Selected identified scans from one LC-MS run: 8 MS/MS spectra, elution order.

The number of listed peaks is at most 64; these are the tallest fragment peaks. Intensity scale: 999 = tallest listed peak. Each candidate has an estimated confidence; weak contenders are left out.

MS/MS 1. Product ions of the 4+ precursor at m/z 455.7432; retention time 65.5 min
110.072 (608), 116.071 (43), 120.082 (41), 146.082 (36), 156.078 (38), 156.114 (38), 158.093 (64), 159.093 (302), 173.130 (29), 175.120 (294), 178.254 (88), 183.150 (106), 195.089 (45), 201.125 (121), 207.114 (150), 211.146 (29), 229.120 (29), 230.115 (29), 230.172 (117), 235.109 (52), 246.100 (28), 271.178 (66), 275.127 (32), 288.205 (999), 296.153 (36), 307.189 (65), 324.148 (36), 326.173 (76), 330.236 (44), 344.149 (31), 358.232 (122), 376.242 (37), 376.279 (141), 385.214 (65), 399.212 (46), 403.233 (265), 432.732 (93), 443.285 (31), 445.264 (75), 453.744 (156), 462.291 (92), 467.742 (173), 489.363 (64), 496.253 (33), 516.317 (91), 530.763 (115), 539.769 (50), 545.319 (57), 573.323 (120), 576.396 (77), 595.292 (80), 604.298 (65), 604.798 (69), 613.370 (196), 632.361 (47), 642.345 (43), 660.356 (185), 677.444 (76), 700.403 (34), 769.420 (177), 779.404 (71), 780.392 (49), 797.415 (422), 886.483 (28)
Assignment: (tmt)-QSQSHHWSPIDIR (almost certain)
Modified residues: a TMT 6/10/11-plex tag on the N-terminus | Formula: C77[13C]4H123N24[15N]O23 | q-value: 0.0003 | Protein: Uncharacterized protein (Dhaf_0628, B8FV48) | Neutral mass: 1818.944 Da | Order taken from the database: none
Fragment annotation: 110.072 imm H, 158.093 y1-NH3, 159.093 imm W, 175.120 y1, 183.150 int(PI-CO), 201.125 int(ID-CO), 211.146 int(PI), 229.120 int(ID), 230.172 tag ion, 271.178 y2-NH3, 275.127 int(HH), 288.205 y2, 296.153 int(HW-CO), 307.189 y5++, 324.148 int(HW), 326.173 int(PID), 330.236 a1, 358.232 b1, 399.212 b5++, 403.233 y3, 445.264 b2, 467.742 b6++, 516.317 y4, 573.323 b3, 595.292 b8-H2O++, 604.298 b8++, 604.798 b8++ isotope, 613.370 y5, 632.361 a4, 642.345 b4-H2O, 660.356 b4, 700.403 y6, 769.420 a5, 779.404 b5-H2O, 780.392 b5-NH3, 797.415 b5, 886.483 y7

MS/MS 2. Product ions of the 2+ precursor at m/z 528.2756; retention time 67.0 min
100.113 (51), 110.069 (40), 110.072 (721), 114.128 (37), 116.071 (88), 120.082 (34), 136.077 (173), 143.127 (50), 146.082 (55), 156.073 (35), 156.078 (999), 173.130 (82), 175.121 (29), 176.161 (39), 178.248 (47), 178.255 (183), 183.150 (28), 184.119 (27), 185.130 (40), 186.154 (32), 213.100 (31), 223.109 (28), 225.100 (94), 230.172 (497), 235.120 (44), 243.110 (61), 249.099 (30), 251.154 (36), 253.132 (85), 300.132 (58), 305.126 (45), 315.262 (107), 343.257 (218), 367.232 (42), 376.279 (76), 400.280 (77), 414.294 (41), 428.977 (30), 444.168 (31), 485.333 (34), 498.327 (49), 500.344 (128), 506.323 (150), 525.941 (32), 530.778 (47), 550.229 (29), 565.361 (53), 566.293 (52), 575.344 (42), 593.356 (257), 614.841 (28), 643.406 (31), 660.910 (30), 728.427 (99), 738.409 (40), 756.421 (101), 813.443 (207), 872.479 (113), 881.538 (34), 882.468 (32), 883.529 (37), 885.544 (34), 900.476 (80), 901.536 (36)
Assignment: (tmt)-LYSYGSH (almost certain)
Modified residues: a TMT 6/10/11-plex tag on the N-terminus | Formula: C46[13C]4H71N10[15N]O14 | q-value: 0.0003 | Protein: Extracellular solute-binding protein family 5 (Dhaf_0337, B8G0Y5) | Neutral mass: 1054.537 Da | Order taken from the database: none
Fragment annotation: 110.072 imm H, 136.077 imm Y, 156.078 y1, 225.100 y2-H2O, 230.172 tag ion, 243.110 y2, 300.132 y3, 315.262 a1, 343.257 b1, 506.323 b2, 550.229 y5, 565.361 a3, 575.344 b3-H2O, 593.356 b3, 728.427 a4, 738.409 b4-H2O, 756.421 b4, 813.443 b5, 872.479 a6, 882.468 b6-H2O, 900.476 b6

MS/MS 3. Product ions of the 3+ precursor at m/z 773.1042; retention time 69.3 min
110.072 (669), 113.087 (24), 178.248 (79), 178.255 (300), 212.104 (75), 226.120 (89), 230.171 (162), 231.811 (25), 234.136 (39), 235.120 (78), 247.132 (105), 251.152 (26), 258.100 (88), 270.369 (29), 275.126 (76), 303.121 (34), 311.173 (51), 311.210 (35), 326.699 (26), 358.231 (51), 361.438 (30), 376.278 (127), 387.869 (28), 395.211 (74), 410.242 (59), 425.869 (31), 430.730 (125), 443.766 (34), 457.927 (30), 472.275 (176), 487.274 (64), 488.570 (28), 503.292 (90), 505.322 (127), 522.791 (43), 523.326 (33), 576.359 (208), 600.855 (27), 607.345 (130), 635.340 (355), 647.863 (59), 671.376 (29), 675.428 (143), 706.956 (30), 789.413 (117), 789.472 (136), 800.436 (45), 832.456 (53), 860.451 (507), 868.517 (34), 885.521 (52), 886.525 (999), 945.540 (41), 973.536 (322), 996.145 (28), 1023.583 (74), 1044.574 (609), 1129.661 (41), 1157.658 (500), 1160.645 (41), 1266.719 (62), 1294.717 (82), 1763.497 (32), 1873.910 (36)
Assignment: (tmt)-QNYPGAIAIHHPNVAEK(tmt) (almost certain)
Modified residues: a TMT 6/10/11-plex tag on the N-terminus and a TMT 6/10/11-plex tag on K17 | Formula: C99[13C]8H167N27[15N]2O28 | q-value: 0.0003 | Protein: Protease 1 (P15636) | Neutral mass: 2316.291 Da | Order taken from the database: P4-G5
Fragment annotation: 110.072 imm H, 212.104 int(PN), 226.120 int(PGA), 230.171 tag ion, 235.120 int(HP), 247.132 int(HH-CO), 251.152 int(IH), 275.126 int(HH), 311.173 int(PNV), 358.231 b1, 376.278 y1, 410.242 int(PGAIA), 443.766 y6++, 472.275 b2, 503.292 y7-H2O++, 505.322 y2, 523.326 int(PGAIAI), 576.359 y3, 607.345 a3, 635.340 b3, 647.863 b10++, 675.428 y4, 789.413 b5, 789.472 y5, 832.456 a6, 860.451 b6, 868.517 y6-H2O, 886.525 y6, 945.540 a7, 973.536 b7, 1023.583 y7, 1044.574 b8, 1129.661 a9, 1157.658 b9, 1160.645 y8, 1266.719 a10, 1294.717 b10

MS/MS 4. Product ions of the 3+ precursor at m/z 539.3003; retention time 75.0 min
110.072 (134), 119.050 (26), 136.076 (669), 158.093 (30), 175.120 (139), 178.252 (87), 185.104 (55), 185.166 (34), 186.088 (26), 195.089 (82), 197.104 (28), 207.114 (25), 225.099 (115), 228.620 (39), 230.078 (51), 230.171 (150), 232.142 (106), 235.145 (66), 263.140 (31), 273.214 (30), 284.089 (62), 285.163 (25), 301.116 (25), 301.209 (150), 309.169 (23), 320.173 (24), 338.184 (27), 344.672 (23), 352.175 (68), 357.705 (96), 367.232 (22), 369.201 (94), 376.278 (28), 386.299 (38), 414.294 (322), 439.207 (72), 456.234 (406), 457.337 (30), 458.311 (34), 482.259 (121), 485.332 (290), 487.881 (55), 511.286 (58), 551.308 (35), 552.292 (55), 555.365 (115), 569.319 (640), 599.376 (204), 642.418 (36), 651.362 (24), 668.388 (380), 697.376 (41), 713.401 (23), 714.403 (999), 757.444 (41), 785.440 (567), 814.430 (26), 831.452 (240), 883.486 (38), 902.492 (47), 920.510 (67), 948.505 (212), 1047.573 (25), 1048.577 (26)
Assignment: (tmt)-ALANDAYVLSHGR (almost certain)
Modified residues: a TMT 6/10/11-plex tag on the N-terminus | Formula: C68[13C]4H115N20[15N]O21 | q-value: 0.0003 | Protein: ABC transporter related (Dhaf_4465, B8FVR6) | Neutral mass: 1614.879 Da | Order taken from the database: none
Fragment annotation: 110.072 imm H, 136.076 imm Y, 158.093 y1-NH3, 175.120 y1, 185.104 y3++, 186.088 int(AN), 195.089 int(HG), 197.104 int(SH-CO), 225.099 int(SH), 228.620 y4++, 230.078 int(ND), 230.171 tag ion, 232.142 y2, 235.145 int(YV-CO), 263.140 int(YV), 273.214 a1, 285.163 y5++, 301.116 int(AND), 301.209 b1, 320.173 int(LSH-H2O), 338.184 int(LSH), 352.175 y3-NH3, 369.201 y3, 386.299 a2, 414.294 b2, 439.207 y4-NH3, 456.234 y4, 457.337 a3, 485.332 b3, 551.308 y5-H2O, 552.292 y5-NH3, 569.319 y5, 599.376 b4, 651.362 y6-NH3, 668.388 y6, 697.376 b5-NH3, 714.403 b5, 757.444 a6, 785.440 b6, 814.430 y7-NH3, 831.452 y7, 902.492 y8, 920.510 a7, 948.505 b7, 1047.573 b8, 1048.577 b8 isotope

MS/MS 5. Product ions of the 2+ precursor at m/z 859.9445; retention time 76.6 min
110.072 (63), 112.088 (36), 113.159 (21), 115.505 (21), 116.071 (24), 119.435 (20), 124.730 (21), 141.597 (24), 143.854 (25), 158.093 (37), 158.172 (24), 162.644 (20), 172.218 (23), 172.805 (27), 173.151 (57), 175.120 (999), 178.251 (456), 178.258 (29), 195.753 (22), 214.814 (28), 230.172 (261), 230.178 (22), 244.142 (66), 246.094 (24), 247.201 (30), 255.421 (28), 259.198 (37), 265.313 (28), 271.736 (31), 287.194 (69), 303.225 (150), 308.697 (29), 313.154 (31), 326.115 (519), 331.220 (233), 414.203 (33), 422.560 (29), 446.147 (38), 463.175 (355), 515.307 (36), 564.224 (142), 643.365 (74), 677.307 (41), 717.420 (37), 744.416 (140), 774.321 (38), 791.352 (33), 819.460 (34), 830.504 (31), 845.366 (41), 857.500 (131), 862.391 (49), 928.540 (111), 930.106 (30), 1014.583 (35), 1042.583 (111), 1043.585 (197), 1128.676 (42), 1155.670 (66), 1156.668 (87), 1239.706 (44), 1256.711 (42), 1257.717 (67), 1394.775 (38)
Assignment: (tmt)-TPSQTLANLTHC(triox)R (highly likely)
Modified residues: a TMT 6/10/11-plex tag on the N-terminus and trioxidation on C12 | Formula: C67[13C]4H120N21[15N]O25S | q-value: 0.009 | Protein: CO dehydrogenase/acetyl-CoA synthase delta subunit, TIM barrel (Dhaf_2796, B8FXA1) | Neutral mass: 1717.874 Da | Order taken from the database: P2-S3
Fragment annotation: 110.072 imm H, 112.088 imm R-NH3, 158.093 y1-NH3, 175.120 y1, 230.172 tag ion, 303.225 a1, 313.154 int(PSQ), 326.115 y2, 331.220 b1, 414.203 int(PSQT), 446.147 y3-NH3, 463.175 y3, 515.307 b3, 564.224 y4, 643.365 b4, 677.307 y5, 744.416 b5, 774.321 y6-NH3, 791.352 y6, 845.366 y7-NH3, 857.500 b6, 862.391 y7, 928.540 b7, 1014.583 a8, 1042.583 b8, 1155.670 b9, 1156.668 b9 isotope, 1256.711 b10

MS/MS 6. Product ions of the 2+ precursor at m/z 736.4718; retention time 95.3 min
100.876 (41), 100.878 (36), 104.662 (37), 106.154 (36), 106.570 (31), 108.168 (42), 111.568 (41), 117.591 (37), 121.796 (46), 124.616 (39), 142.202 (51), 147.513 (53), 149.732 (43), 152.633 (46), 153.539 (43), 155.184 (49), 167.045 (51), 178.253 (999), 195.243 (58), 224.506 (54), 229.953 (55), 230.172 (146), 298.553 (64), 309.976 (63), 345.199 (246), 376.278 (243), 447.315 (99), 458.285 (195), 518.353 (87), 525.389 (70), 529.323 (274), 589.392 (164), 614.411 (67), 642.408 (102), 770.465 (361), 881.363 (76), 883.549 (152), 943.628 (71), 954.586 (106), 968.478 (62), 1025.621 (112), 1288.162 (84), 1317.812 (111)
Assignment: (tmt)-DIALQIAAAK(tmt) (almost certain)
Modified residues: a TMT 6/10/11-plex tag on the N-terminus and a TMT 6/10/11-plex tag on K10 | Formula: C61[13C]8H120N14[15N]2O18 | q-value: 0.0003 | Protein: Elongation factor Ts (tsf, B8FRG4) | Neutral mass: 1470.929 Da | Order taken from the database: none
Fragment annotation: 230.172 tag ion, 345.199 b1, 376.278 y1, 447.315 y2, 458.285 b2, 518.353 y3, 529.323 b3, 589.392 y4, 614.411 a4, 642.408 b4, 770.465 b5, 883.549 b6, 943.628 y7, 954.586 b7, 1025.621 b8

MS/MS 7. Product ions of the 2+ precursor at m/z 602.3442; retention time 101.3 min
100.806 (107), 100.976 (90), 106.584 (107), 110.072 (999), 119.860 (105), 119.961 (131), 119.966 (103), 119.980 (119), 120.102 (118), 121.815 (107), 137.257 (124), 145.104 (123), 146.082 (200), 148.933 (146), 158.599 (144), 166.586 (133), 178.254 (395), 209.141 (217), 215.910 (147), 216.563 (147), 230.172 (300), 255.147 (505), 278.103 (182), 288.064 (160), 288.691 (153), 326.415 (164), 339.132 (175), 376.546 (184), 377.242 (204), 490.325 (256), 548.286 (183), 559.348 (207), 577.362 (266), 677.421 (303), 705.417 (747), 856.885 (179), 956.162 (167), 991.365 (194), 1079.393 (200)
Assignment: (tmt)-FLSQPFHV (highly likely)
Modified residues: a TMT 6/10/11-plex tag on the N-terminus | Formula: C56[13C]4H87N12[15N]O13 | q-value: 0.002 | Protein: ATP synthase subunit beta (atpD, B8FZ34) | Neutral mass: 1202.674 Da | Order taken from the database: P5-F6, H7-V8
Fragment annotation: 110.072 imm H, 230.172 tag ion, 255.147 y2, 377.242 b1, 490.325 b2, 559.348 b3-H2O, 577.362 b3, 677.421 a4, 705.417 b4

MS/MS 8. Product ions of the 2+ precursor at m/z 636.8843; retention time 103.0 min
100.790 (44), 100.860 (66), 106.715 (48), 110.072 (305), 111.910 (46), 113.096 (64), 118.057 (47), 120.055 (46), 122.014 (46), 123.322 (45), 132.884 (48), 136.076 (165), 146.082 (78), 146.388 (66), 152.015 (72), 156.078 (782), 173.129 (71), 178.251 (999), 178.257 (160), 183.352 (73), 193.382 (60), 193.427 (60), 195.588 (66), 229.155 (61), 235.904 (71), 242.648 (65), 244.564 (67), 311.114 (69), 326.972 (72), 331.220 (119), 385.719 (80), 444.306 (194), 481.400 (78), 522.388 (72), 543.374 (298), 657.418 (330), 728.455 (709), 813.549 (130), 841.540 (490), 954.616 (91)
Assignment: (tmt)-TLVNALLYH (almost certain)
Modified residues: a TMT 6/10/11-plex tag on the N-terminus | Formula: C57[13C]4H98N13[15N]O15 | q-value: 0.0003 | Protein: Pseudouridine synthase (Dhaf_4022, B8FT16) | Neutral mass: 1271.754 Da | Order taken from the database: none
Fragment annotation: 110.072 imm H, 136.076 imm Y, 156.078 y1, 331.220 b1, 444.306 b2, 543.374 b3, 657.418 b4, 728.455 b5, 813.549 a6, 841.540 b6, 954.616 b7

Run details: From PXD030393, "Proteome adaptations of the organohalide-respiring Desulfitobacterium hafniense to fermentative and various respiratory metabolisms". Sample source (organism): Desulfitobacterium hafniense DCB-2. Desulfitobacterium hafniense strain DCB-2 was grown in six conditions (pyruvate fermentation and five respiratory combinations of electron donors: pyruvate, lactate, H2; and acceptors: fumarate, the organohalide 3-chloro-4-hydroxyphenylacetate) to identify proteins linked to each energy metabolism. Triplicate cultures (18 samples) were split over two TMT10plex sets with a pooled bridge channel, each set fractionated into 12 OFF-Gel fractions. Experimental condition: strain: DCB-2; material: cells; extract: OFF-Gel peptide fraction; fraction: 10. Peptides were produced with trypsin as the protease. Fragmentation by HCD; spectra measured on Orbitrap Fusion Lumos.